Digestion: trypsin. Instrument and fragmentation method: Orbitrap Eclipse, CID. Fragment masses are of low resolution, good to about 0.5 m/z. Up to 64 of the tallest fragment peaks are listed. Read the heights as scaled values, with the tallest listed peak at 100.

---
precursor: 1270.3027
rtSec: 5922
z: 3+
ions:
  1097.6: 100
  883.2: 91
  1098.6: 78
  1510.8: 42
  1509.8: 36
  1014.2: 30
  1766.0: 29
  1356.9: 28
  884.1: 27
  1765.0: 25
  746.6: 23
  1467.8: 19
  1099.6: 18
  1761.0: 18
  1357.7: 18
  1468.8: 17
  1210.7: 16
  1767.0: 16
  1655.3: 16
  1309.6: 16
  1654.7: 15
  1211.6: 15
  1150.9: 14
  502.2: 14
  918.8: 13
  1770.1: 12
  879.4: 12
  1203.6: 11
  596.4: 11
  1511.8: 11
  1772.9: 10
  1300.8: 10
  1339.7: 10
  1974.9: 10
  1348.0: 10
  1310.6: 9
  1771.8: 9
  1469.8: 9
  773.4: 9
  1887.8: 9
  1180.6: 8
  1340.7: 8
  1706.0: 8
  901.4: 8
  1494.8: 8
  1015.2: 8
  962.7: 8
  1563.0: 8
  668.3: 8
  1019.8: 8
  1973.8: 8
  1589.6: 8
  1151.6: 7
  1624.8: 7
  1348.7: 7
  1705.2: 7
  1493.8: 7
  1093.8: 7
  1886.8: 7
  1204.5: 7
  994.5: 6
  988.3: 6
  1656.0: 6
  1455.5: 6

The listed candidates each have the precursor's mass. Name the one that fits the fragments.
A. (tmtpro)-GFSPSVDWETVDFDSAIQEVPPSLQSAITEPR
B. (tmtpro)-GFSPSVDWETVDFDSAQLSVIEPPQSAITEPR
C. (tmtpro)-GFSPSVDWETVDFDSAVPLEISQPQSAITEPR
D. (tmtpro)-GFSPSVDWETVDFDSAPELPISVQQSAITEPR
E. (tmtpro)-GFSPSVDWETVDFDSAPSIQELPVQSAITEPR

Option E.

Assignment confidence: almost certain, 99%
Annotation:
ion	m/z
y4	502.2
b3	596.4
y6-18	668.3
y7	773.4
b6	879.4
y16^2	883.2
y8	901.4
y17^2	918.8
b7	994.5
b16-18^2	1014.2
y19^2	1019.8
y10	1097.6
y10 M+1	1098.6
y21^2	1150.9
b8	1180.6
y11	1210.7
y11 M+1	1211.6
b9	1309.6
b9 M+1	1310.6
y12	1339.7
y12 M+1	1340.7
b22^2	1356.9
y13	1467.8
y13 M+1	1468.8
b11	1509.8
b12	1624.8
b28^2	1654.7
b29^2	1705.2
y16	1765.0
y16 M+1	1766.0
b13	1771.8
b13 M+1	1772.9
b14	1886.8
b14 M+1	1887.8
b15	1973.8
b15 M+1	1974.9